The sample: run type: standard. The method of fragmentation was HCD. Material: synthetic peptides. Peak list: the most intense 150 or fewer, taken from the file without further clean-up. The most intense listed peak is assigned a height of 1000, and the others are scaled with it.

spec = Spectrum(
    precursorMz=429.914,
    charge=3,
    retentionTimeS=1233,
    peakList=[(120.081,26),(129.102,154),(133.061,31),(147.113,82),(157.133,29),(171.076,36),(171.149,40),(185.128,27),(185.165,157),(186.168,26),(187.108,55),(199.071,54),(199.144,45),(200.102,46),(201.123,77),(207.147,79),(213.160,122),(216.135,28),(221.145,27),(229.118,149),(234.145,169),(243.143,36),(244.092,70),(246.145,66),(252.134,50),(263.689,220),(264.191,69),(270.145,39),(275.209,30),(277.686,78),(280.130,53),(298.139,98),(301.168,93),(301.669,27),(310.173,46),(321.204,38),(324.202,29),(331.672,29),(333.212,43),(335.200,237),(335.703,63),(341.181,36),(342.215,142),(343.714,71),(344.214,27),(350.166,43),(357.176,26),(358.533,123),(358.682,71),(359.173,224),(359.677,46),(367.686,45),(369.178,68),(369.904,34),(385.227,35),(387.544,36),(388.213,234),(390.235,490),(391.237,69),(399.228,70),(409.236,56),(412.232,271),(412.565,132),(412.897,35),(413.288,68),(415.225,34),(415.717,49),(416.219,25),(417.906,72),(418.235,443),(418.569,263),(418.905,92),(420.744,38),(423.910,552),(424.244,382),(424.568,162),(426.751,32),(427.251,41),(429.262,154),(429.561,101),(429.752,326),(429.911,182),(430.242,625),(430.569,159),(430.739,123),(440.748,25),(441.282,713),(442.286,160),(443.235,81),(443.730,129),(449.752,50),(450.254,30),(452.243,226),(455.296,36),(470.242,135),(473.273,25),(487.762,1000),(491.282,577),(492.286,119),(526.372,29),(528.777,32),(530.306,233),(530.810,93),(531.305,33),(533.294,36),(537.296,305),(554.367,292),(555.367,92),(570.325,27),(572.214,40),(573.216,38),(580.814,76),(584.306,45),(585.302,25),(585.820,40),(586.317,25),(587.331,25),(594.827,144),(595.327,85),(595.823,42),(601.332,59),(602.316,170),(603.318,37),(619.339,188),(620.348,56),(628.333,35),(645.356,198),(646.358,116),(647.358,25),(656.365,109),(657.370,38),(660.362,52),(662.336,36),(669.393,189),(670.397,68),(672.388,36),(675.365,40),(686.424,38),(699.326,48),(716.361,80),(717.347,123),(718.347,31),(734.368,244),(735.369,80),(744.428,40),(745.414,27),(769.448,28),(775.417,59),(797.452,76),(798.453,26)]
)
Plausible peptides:
1. GGKVVLDQTGVSK (very strong)
Modifications: none
Chemical formula: C55H98N16O19
Order taken from the database: G1-K3
Fragment annotation: 147.113 y1, 234.145 y2, 333.212 y3, 390.235 y4, 491.282 y5, 246.145 y5^2, 619.339 y6, 310.173 y6^2, 734.368 y7, 367.686 y7^2, 243.143 b3, 342.215 b4, 441.282 b5, 221.145 b5^2, 554.367 b6, 277.686 b6^2, 669.393 b7, 335.200 b7^2, 797.452 b8, 399.228 b8^2, 449.752 b9^2, 129.102 y1-H2O, 216.135 y2-H2O, 187.108 y4-NH3^2, 473.273 y5-H2O, 601.332 y6-H2O, 602.316 y6-NH3, 301.168 y6-H2O^2, 716.361 y7-H2O, 717.347 y7-NH3, 358.682 y7-H2O^2, 359.173 y7-NH3^2, 415.225 y8-H2O^2, 415.717 y8-NH3^2, 324.202 b4-H2O, 440.748 b9-H2O^2, 413.288 a5, 526.372 a6, 423.910 precursor-H2O^3, 429.911 precursor^3, 171.149 int(VV-CO), 185.165 int(VL-CO), 199.144 int(VV), 201.123 int(LD-CO), 213.160 int(VL), 229.118 int(LD), 244.092 int(DQ), 357.176 int(LDQ), 186.168 int(VL-CO) 13C, 301.669 y6-H2O^2 13C, 335.703 b7^2 13C, 359.677 y7-NH3^2 13C, 391.237 y4 13C, 416.219 y8-NH3^2 13C, 424.244 precursor-H2O^3 13C, 442.286 b5 13C, 450.254 b9^2 13C, 492.286 y5 13C, 555.367 b6 13C, 603.318 y6-NH3 13C, 620.348 y6 13C, 670.397 b7 13C, 718.347 y7-NH3 13C, 735.369 y7 13C, 798.453 b8 13C